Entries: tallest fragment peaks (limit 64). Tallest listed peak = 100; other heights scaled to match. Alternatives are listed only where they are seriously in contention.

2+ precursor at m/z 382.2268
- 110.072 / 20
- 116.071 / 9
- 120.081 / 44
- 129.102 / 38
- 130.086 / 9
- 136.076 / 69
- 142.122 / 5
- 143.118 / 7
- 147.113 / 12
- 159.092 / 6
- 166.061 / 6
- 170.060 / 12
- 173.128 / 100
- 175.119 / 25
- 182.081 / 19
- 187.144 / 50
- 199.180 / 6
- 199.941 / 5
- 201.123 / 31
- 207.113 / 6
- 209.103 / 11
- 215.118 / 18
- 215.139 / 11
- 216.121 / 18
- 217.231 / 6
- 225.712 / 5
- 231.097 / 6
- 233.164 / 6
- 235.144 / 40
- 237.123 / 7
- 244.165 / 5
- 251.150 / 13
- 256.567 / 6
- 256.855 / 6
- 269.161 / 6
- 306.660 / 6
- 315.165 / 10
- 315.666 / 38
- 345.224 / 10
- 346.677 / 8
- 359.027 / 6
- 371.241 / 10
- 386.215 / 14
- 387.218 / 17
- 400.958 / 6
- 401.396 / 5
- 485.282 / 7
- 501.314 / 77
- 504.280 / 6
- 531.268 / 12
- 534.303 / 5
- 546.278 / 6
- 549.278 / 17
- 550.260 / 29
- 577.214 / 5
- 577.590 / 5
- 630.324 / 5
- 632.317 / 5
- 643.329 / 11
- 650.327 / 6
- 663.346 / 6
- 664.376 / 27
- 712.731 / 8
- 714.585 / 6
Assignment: VYGVVAR
Probability correct: 90%
PTMs: none | Chemical formula: C35H58N10O9 | Calculated monoisotopic mass: 762.4388 Da | Source protein: Ribosome assembly protein 1 (A0A0F7SIE8) | Protein's organism: Phaffia rhodozyma | Observed mass: 762.439 Da | Stretches of unproven order: G3-V4, V5-A6
What each peak is: 136.076 imm. Y; 175.119 y1; 235.144 a2; 345.224 y3; 501.314 y5; 664.376 y6

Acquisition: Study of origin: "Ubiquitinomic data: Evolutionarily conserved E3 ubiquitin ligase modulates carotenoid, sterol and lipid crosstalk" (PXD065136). organism=Phaffia rhodozyma. Recorded for this sample: strain: CBS 6938; material: cells; time: 12 h culture; extract: K-ε-GG ubiquitin remnant peptide enrichment. The peptides result from digestion with trypsin. Mass spectrometer Q Exactive HF-X, fragmentation HCD.